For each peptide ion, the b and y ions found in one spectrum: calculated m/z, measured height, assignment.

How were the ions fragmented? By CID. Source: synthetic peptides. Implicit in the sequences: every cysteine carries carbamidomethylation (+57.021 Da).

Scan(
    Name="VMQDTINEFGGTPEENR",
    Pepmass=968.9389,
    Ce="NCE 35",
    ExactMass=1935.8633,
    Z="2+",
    peaks=[(289.162, 2, "y2"), (359.175, 1, "b3"), (418.204, 7, "y3"), (430.199, 1, "y8^2"), (474.202, 3, "b4"), (503.733, 1, "y9^2"), (547.247, 2, "y4"), (568.254, 1, "y10^2"), (575.249, 3, "b5"), (625.276, 1, "y11^2"), (644.300, 100, "y5"), (681.818, 1, "y12^2"), (688.333, 8, "b6"), (732.342, 1, "y13^2"), (745.348, 14, "y6"), (789.855, 1, "y14^2"), (802.369, 25, "y7"), (802.376, 25, "b7"), (859.390, 56, "y8"), (919.405, 2, "y16^2"), (931.419, 13, "b8"), (1006.459, 36, "y9"), (1078.487, 16, "b9"), (1135.501, 22, "y10"), (1135.509, 22, "b10"), (1192.530, 5, "b11"), (1249.544, 39, "y11"), (1293.578, 32, "b12"), (1362.628, 6, "y12"), (1390.631, 1, "b13"), (1463.676, 5, "y13"), (1519.673, 3, "b14"), (1578.703, 4, "y14"), (1648.716, 2, "b15"), (1706.762, 1, "y15"), (1762.759, 2, "b16")]
)

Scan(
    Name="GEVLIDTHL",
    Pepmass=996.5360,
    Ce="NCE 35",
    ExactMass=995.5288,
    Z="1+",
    peaks=[(286.140, 1, "b3"), (370.208, 22, "y3"), (399.224, 7, "b4"), (485.235, 28, "y4"), (512.308, 6, "b5"), (598.320, 19, "y5"), (627.335, 3, "b6"), (711.404, 17, "y6"), (728.383, 15, "b7"), (810.472, 22, "y7"), (865.441, 100, "b8"), (939.515, 1, "y8")]
)

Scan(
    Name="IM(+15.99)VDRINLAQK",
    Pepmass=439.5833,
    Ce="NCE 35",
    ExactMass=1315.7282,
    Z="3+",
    peaks=[(138.089, 1, "y2^2"), (147.113, 1, "y1"), (230.150, 1, "y4^2"), (261.127, 6, "b2"), (275.171, 1, "y2"), (287.171, 1, "y5^2"), (316.165, 1, "b5^2"), (346.208, 2, "y3"), (360.195, 1, "b3"), (372.707, 1, "b6^2"), (421.764, 4, "y7^2"), (429.729, 3, "b7^2"), (459.293, 1, "y4"), (475.222, 1, "b4"), (479.277, 10, "y8^2"), (486.271, 1, "b8^2"), (521.789, 1, "b9^2"), (528.812, 100, "y9^2"), (573.336, 1, "y5"), (585.819, 1, "b10^2"), (602.329, 50, "y10^2"), (631.323, 1, "b5"), (686.420, 1, "y6"), (744.407, 1, "b6"), (842.521, 1, "y7"), (858.450, 1, "b7"), (957.548, 1, "y8"), (971.534, 1, "b8"), (1042.571, 1, "b9")]
)

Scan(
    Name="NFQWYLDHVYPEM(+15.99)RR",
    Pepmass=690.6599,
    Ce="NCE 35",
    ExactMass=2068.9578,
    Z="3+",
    peaks=[(239.631, 1, "y3^2"), (262.119, 4, "b2"), (304.153, 1, "y4^2"), (331.220, 1, "y2"), (352.679, 2, "y5^2"), (390.177, 12, "b3"), (434.211, 4, "y6^2"), (478.255, 2, "y3"), (483.745, 1, "y7^2"), (552.274, 24, "y8^2"), (552.749, 24, "b8^2"), (576.257, 8, "b4"), (602.283, 1, "b9^2"), (607.298, 1, "y4"), (609.788, 8, "y9^2"), (666.330, 17, "y10^2"), (683.814, 1, "b10^2"), (704.351, 1, "y5"), (732.341, 1, "b11^2"), (739.320, 3, "b5"), (747.862, 49, "y11^2"), (840.901, 100, "y12^2"), (852.404, 1, "b6"), (867.414, 1, "y6"), (870.380, 1, "b13^2"), (904.930, 75, "y13^2"), (948.430, 2, "b14^2"), (966.483, 1, "y7"), (967.431, 1, "b7"), (978.465, 2, "y14^2"), (1103.542, 1, "y8"), (1104.490, 2, "b8"), (1203.558, 1, "b9"), (1218.568, 1, "y9"), (1331.652, 1, "y10"), (1366.621, 1, "b10"), (1592.717, 1, "b12")]
)

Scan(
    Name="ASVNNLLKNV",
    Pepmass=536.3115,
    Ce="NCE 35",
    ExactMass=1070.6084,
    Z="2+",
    peaks=[(159.076, 1, "b2"), (232.129, 19, "y2"), (258.145, 1, "b3"), (293.700, 1, "y5^2"), (350.721, 1, "y6^2"), (360.224, 34, "y3"), (372.188, 2, "b4"), (407.743, 1, "y7^2"), (420.751, 4, "b8^2"), (457.277, 10, "y8^2"), (473.308, 15, "y4"), (477.772, 100, "b9^2"), (486.231, 7, "b5"), (500.793, 2, "y9^2"), (586.392, 4, "y5"), (599.315, 7, "b6"), (700.435, 5, "y6"), (712.399, 17, "b7"), (814.478, 10, "y7"), (840.494, 38, "b8"), (913.547, 2, "y8"), (954.537, 11, "b9"), (1000.579, 1, "y9")]
)